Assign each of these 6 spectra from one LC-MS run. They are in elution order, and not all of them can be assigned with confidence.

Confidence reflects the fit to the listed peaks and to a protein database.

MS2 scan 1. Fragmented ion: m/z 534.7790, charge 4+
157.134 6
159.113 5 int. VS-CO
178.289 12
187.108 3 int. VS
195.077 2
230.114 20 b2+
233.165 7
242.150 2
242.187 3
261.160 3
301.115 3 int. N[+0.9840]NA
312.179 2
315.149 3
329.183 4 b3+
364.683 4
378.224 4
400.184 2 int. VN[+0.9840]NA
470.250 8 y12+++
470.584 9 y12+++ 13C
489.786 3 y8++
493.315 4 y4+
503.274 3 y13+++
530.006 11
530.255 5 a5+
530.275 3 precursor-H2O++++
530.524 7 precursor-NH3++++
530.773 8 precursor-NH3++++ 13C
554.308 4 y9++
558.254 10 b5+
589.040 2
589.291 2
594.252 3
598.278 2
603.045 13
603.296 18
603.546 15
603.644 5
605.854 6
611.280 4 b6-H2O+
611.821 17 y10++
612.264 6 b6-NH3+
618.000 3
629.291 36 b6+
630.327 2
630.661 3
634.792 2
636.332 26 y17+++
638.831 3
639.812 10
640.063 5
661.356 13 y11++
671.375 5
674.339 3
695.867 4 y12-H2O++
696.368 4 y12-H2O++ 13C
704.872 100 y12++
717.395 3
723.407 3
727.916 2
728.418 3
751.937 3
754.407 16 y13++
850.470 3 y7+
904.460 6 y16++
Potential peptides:
1. TQVN[+0.9840]NAVSVDEKDIEAFKK: leaning
2. TQVNN[+0.9840]AVSVDEKDIEAFKK: doubtful
These differ only in where the modification sits.
Organism: Escherichia coli

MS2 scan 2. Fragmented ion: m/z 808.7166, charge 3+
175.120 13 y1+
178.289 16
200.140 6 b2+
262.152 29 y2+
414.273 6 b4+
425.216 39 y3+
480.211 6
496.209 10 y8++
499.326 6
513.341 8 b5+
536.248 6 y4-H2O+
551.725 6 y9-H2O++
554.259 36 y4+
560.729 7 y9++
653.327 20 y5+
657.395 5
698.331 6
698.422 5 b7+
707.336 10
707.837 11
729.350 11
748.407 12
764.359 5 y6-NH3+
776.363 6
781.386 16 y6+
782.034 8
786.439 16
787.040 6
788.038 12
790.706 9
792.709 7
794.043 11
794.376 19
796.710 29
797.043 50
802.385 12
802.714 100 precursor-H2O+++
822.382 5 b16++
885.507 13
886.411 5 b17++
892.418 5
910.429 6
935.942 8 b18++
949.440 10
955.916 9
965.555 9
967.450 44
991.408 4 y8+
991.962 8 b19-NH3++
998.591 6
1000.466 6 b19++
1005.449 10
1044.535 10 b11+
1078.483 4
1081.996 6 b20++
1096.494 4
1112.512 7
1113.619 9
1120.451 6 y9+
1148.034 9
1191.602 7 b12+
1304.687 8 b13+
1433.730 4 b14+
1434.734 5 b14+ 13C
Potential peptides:
1. KATIVNAGSSDFLEGEQVEYSR, carrying an aluminium ion in place of three protons (+23.958 Da) at an undetermined site: fairly confident
Organism: Escherichia coli

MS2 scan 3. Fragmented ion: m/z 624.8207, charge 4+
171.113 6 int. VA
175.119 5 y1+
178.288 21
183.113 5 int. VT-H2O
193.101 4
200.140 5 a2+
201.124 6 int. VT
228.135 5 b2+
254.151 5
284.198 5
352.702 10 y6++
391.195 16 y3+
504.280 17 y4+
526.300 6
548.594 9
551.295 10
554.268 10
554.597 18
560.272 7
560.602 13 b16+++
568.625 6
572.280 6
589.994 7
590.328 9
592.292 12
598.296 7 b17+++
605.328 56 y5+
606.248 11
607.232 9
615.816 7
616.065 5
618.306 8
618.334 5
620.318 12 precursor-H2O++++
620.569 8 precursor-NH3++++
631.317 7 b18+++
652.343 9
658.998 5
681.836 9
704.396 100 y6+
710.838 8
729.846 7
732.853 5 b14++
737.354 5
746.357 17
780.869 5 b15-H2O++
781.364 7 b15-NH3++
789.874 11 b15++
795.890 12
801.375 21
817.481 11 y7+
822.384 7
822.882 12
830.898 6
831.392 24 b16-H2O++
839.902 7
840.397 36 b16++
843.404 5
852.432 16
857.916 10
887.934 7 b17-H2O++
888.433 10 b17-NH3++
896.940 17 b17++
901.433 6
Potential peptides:
1. QVSDGVAHIHASFN[+0.9840]NTIVTITDR: tentative
2. Q[+0.9840]VSDGVAHIHASFNNTIVTITDR: doubtful
3. QVSDGVAHIHASFNN[+0.9840]TIVTITDR: doubtful
These differ only in where the modification sits.

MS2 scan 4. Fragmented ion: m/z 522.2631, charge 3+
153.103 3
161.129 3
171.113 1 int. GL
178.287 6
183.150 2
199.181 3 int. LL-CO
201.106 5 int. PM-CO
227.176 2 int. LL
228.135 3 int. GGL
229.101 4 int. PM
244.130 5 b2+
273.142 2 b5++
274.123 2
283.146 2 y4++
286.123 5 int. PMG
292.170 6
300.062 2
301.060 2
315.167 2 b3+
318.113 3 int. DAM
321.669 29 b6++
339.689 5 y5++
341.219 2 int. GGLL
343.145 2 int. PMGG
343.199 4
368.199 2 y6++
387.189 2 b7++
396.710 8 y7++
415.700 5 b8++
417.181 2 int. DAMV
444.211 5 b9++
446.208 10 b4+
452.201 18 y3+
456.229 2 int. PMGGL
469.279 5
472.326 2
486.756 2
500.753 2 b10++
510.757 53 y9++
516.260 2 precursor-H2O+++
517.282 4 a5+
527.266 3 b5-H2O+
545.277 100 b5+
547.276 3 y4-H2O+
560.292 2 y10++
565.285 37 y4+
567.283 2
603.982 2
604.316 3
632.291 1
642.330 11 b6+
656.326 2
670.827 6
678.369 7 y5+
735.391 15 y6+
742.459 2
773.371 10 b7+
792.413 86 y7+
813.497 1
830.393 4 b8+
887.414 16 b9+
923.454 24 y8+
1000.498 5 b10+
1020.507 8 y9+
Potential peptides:
1. KDAMVPMGGLLC[+71.0371]MK: leaning

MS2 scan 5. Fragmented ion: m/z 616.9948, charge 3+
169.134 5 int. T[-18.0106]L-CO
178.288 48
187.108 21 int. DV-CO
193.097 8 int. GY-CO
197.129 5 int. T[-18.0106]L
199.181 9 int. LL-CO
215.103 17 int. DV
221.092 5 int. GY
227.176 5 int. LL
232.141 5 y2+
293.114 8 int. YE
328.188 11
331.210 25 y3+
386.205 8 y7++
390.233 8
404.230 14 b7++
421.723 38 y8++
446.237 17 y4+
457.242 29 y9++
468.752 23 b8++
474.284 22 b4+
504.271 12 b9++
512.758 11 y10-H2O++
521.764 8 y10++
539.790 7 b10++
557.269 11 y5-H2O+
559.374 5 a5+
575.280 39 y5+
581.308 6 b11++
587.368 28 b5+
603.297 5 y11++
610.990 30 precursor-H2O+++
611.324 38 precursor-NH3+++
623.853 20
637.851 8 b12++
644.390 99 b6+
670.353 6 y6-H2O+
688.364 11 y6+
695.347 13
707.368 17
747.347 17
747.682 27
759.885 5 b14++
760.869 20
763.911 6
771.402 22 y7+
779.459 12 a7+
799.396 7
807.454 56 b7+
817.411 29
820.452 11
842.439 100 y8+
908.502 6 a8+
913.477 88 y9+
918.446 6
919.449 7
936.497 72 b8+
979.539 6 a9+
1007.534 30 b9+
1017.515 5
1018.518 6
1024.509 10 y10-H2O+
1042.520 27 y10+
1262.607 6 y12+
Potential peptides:
1. RFGLLGYEAAT[-18.0106]LEDVGR: fairly confident
Elemental formula: C83H129N23O25
Intensity explained: 80%
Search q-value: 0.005
Organism: Escherichia coli

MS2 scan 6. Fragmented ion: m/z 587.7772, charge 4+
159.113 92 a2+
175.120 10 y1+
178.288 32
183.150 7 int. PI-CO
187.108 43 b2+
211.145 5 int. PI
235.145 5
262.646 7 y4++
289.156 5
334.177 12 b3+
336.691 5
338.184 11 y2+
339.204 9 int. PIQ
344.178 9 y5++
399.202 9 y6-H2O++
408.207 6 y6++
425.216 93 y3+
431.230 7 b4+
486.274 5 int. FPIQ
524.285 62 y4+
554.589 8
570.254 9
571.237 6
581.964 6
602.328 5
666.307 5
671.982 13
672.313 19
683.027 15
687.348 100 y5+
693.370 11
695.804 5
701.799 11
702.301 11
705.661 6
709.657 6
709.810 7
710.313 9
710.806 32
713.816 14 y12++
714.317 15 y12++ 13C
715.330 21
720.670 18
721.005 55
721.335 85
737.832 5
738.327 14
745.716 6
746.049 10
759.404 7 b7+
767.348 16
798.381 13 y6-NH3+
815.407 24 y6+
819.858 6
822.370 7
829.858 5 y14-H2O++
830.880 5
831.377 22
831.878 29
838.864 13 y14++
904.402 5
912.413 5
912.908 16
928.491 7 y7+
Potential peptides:
1. SVFPIQSYSGNSELQYVSYR plus an aluminium ion in place of three protons (+23.958 Da), site not determined: fairly confident
Organism: Escherichia coli

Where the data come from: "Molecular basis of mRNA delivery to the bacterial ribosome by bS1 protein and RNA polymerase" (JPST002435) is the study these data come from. Sample: Escherichia coli. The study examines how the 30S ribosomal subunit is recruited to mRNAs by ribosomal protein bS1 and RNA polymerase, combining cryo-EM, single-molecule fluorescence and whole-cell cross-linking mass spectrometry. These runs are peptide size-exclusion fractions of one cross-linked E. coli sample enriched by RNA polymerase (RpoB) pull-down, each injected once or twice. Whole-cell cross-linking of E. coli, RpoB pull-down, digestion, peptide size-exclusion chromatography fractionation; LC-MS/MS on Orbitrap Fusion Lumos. Recorded for this sample: fraction: peptide SEC fraction 9. The protein sample was treated with trypsin for digestion. Acquisition: HCD on Orbitrap Fusion Lumos.